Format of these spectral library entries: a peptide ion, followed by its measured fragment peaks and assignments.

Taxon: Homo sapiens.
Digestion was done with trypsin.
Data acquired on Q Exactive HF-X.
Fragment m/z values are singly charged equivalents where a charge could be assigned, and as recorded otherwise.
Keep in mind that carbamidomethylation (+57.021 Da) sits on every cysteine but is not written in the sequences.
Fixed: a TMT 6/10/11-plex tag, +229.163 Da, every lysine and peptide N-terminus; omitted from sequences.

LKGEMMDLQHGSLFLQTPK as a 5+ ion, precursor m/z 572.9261
101.071	5	imm(Q)
102.055	14	imm(E)
104.053	4	imm(M)
110.071	22	imm(H)
120.081	14	imm(F)
136.076	14	?
159.092	4	?
175.119	7	?
203.081	9	?
213.194	5	?
230.170	27	tag ion
231.076	65	?
237.168	13	y(2)++
245.076	4	?
248.180	7	?
265.118	3	?
318.108	6	?
331.208	5	?
343.254	3	b(1)
346.103	88	?
376.276	91	y(1)
385.235	3	?
394.241	3	?
457.135	9	?
473.328	34	y(2)
475.146	24	?
507.316	100	?
512.815	3	?
521.820	3	?
523.815	3	?
543.288	5	?
555.341	9	?
561.326	3	?
606.309	5	?
670.380	43	y(10)-NH3++
671.427	3	?
773.405	4	?
800.424	4	?
887.607	3	?
989.587	5	?
1001.693	5	?
1074.619	18	?
1126.684	10	?
1144.703	67	?
1263.683	21	b(7)
1376.767	9	b(8)
1393.795	4	?
1432.906	3	?
1472.913	4	?
1504.826	25	b(9)
1641.885	6	b(10)
1698.907	21	b(11)
1757.942	9	a(12)
1767.927	28	b(12)-H2O
1785.938	39	b(12)
1853.015	6	?
1871.028	10	?
1881.009	17	b(13)-H2O
1898.020	14	?
2018.096	7	a(14)
2046.089	4	b(14)
2072.294	18	?
2131.191	5	?
2702.580	4	?
Certainty: very strong

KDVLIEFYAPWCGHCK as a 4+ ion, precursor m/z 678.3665
102.055	4	imm(E)
110.071	25	imm(H)
120.081	21	imm(F)
125.071	3	?
133.043	4	imm(C(cam))
136.076	33	imm(Y)
159.092	9	imm(W)
173.128	3	?
175.119	7	?
226.118	3	?
230.170	33	tag ion
248.181	8	?
256.145	11	int. PW-CO
261.122	3	?
283.146	3	?
284.139	9	int. PW
376.276	34	y(1)
444.169	5	int. PWC
473.330	4	?
489.360	10	?
505.317	3	?
531.317	7	?
536.306	34	y(2)
630.469	3	?
631.447	9	?
650.389	5	?
669.362	9	?
669.875	7	?
673.365	21	y(3)
675.440	5	?
702.455	39	b(2)
711.423	3	?
730.387	22	y(4)
746.476	5	?
801.523	14	b(3)
886.612	8	a(4)
890.418	26	y(5)
914.607	30	b(4)
961.461	8	?
1027.691	27	b(5)
1076.496	11	y(6)
1112.743	3	?
1128.738	5	a(6)
1156.734	100	b(6)
1173.549	35	y(7)
1197.644	8	?
1200.660	8	?
1240.802	4	?
1251.663	4	?
1275.808	12	a(7)
1303.802	74	b(7)
1312.765	5	?
1355.784	77	?
1356.233	6	?
1356.320	11	?
1438.872	10	a(8)
1466.865	35	b(8)
1537.902	25	b(9)
1751.035	4	?
1876.109	3	?
2034.235	11	?
2552.508	12	?
2555.517	4	?
2691.618	3	?
Certainty: very strong

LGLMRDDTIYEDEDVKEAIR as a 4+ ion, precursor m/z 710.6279
102.055	2	imm(E)
136.076	6	imm(Y)
158.092	2	y(1)-NH3
175.119	14	y(1)
187.144	2	?
230.170	11	tag ion
315.259	2	a(1)
343.254	2	b(1)
359.240	6	y(3)
376.275	3	?
400.275	2	b(2)
402.125	3	?
513.359	5	b(3)
533.165	2	?
604.386	2	?
644.400	3	b(4)
703.455	3	?
788.484	2	?
800.500	2	b(5)
818.510	4	?
845.540	2	y(5)
874.430	2	?
915.527	6	b(6)
933.538	2	?
944.608	24	y(6)
958.569	4	?
1013.527	2	b(7)-NH3
1030.554	29	b(7)
1032.555	2	?
1059.635	5	y(7)
1114.575	3	b(8)-NH3
1131.601	4	b(8)
1170.663	2	y(8)-H2O
1188.677	16	y(8)
1216.692	2	a(9)
1244.686	5	b(9)
1303.704	5	y(9)
1407.750	4	b(10)
1432.745	4	y(10)
1439.684	2	?
1536.792	4	b(11)
1595.810	12	y(11)
1651.818	13	b(12)
1653.816	2	?
1708.895	3	y(12)
1780.861	2	b(13)
1809.940	11	y(13)
1895.887	11	b(14)
1924.971	2	y(14)
2324.127	2	?
2352.213	4	b(16)
2453.262	2	a(17)
2481.256	9	b(17)
2497.241	4	y(19)
2509.225	2	?
2524.299	2	a(18)
2527.239	5	?
2552.293	6	b(18)
2610.327	3	?
2665.349	11	?
2683.366	48	?
2795.462	4	?
2821.478	5	?
2839.489	100	parent
Certainty: very strong